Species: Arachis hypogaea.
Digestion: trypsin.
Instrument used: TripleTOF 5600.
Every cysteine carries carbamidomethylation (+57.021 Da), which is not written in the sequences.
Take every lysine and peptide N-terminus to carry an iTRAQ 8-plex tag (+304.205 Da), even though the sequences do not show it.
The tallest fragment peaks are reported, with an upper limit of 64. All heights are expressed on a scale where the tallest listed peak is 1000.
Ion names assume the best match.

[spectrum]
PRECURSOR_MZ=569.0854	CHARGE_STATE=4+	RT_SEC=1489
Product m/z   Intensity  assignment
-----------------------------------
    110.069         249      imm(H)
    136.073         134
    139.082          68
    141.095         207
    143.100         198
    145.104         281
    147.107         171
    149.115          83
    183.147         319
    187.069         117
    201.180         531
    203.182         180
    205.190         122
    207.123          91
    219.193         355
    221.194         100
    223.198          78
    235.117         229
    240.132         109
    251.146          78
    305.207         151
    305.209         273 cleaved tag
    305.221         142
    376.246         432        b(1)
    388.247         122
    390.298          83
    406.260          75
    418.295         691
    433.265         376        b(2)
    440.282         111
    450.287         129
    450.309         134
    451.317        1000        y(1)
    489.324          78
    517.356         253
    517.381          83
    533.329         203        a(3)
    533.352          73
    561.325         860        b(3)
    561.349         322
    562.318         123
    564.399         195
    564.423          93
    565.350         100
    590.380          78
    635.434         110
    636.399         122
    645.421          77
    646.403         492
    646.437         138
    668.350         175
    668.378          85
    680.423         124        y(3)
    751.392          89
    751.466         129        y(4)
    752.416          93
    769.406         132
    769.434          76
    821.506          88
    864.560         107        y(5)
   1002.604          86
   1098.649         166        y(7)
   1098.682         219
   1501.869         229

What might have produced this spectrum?
AGQPIASVFPHLATQK, 0.99

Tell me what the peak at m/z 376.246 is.
m/z: 376.246 | Ion: b(1) | Description: the first residue (A), charge 1+

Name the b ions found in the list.
b1, b2 and b3.

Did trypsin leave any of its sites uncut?
No missed sites.